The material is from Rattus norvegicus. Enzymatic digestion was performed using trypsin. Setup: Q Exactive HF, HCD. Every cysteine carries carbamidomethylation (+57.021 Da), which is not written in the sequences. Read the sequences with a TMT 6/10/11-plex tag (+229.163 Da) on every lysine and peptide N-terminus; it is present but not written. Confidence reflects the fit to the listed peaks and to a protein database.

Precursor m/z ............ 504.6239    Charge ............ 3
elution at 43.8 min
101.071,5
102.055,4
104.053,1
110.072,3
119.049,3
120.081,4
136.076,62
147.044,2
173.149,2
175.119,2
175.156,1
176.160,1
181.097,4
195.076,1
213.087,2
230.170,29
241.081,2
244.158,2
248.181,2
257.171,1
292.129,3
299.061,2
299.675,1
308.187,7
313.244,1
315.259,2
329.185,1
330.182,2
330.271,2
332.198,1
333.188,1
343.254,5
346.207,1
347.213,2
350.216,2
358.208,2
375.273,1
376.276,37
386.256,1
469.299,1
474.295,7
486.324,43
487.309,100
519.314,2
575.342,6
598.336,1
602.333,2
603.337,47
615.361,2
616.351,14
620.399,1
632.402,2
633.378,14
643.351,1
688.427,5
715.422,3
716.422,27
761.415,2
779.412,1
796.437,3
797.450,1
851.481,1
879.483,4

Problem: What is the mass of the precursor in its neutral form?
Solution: Take the m/z, subtract 1.00728, multiply what remains by 3, and you get 1510.850 Da.

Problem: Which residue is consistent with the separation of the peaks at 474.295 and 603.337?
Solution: That is a gap of 129.042, so it matches glutamate (E) (residue mass 129.043).

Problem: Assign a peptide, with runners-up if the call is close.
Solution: LMEIYQEK, firm, 99%

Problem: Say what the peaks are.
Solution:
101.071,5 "imm Q"
102.055,4 "imm E"
104.053,1 "imm M"
110.072,3 "n/a"
119.049,3 "n/a"
120.081,4 "n/a"
136.076,62 "imm Y"
147.044,2 "n/a"
173.149,2 "n/a"
175.119,2 "n/a"
175.156,1 "n/a"
176.160,1 "n/a"
181.097,4 "n/a"
195.076,1 "n/a"
213.087,2 "n/a"
230.170,29 "tag ion"
241.081,2 "n/a"
244.158,2 "y2-H2O 2+"
248.181,2 "n/a"
257.171,1 "n/a"
292.129,3 "int YQ"
299.061,2 "n/a"
299.675,1 "n/a"
308.187,7 "y3-H2O 2+"
313.244,1 "n/a"
315.259,2 "a1"
329.185,1 "n/a"
330.182,2 "n/a"
330.271,2 "n/a"
332.198,1 "n/a"
333.188,1 "n/a"
343.254,5 "b1"
346.207,1 "n/a"
347.213,2 "n/a"
350.216,2 "n/a"
358.208,2 "n/a"
375.273,1 "n/a"
376.276,37 "y1"
386.256,1 "n/a"
469.299,1 "n/a"
474.295,7 "b2"
486.324,43 "n/a"
487.309,100 "y2-H2O"
519.314,2 "n/a"
575.342,6 "a3"
598.336,1 "n/a"
602.333,2 "n/a"
603.337,47 "b3"
615.361,2 "y3-H2O"
616.351,14 "y3-NH3"
620.399,1 "n/a"
632.402,2 "n/a"
633.378,14 "y3"
643.351,1 "n/a"
688.427,5 "a4"
715.422,3 "n/a"
716.422,27 "b4"
761.415,2 "n/a"
779.412,1 "y4-NH3"
796.437,3 "y4"
797.450,1 "n/a"
851.481,1 "n/a"
879.483,4 "b5"